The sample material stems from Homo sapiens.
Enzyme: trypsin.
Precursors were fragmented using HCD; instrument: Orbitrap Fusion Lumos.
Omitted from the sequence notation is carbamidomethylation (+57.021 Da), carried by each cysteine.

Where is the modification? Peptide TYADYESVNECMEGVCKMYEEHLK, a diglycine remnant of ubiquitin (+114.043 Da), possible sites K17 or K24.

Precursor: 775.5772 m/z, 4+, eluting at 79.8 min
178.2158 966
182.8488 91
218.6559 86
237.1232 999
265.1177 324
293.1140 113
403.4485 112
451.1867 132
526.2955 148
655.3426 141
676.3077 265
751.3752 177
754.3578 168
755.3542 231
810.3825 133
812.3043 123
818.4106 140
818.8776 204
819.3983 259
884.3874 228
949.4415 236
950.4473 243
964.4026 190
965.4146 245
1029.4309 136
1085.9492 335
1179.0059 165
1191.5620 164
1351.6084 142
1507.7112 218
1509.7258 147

site: K17 | peptide: TYADYESVNECMEGVCK[+114.0429]MYEEHLK. The ion evidence from y4 at 526.2955, y5 at 655.3426 and y7 at 949.4415 matches a modified K17 and not a modification on K24.

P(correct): 0.99
Marked peaks: 237.1232 a2; 265.1177 b2; 293.1140 int YE; 451.1867 b4; 526.2955 y4; 655.3426 y5; 676.3077 y9++; 754.3578 y11++; 812.3043 b7-H2O; 818.4106 y6; 818.8776 y12++; 884.3874 y13++; 949.4415 y7; 950.4473 y7 iso1; 964.4026 y14++; 1085.9492 y16++; 1179.0059 y18++; 1191.5620 y8; 1351.6084 y9; 1507.7112 y11